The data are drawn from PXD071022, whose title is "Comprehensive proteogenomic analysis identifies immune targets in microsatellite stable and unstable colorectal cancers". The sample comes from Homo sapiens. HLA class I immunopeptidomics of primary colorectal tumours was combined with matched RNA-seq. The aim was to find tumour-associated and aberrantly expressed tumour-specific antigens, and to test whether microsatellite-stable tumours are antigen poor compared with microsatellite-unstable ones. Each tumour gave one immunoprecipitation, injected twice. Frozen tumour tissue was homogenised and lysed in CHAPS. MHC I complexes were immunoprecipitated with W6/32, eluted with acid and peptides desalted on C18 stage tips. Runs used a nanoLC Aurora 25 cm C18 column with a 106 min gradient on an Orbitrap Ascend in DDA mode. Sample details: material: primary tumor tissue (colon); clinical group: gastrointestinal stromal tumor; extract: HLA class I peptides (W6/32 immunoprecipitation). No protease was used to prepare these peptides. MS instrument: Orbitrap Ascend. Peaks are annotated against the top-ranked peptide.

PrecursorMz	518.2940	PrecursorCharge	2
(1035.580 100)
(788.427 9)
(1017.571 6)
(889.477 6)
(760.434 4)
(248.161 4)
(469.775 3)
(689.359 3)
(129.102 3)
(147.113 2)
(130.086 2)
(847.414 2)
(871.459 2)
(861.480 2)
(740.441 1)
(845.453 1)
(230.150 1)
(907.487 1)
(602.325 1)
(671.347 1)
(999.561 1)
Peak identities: {"129.10": "y1-H2O", "130.09": "y1-NH3", "147.11": "y1", "230.15": "y2-H2O", "248.16": "y2", "602.33": "b6", "671.35": "b7-H2O", "689.36": "b7", "760.43": "a8", "788.43": "b8", "861.48": "a9", "871.46": "b9-H2O", "889.48": "b9", "1035.58": "p"}
First choice: STSRGISVTK
Chance of being right: 0.90
Mods: none | Molecular formula: C42H78N14O16 | Precursor error: +1.4 ppm | Bonds covered: 4 of 9 | Protein match: Nuclear receptor ROR-alpha (RORA, P35398) | Position in protein: 52-61 | Observed mass: 1034.573 Da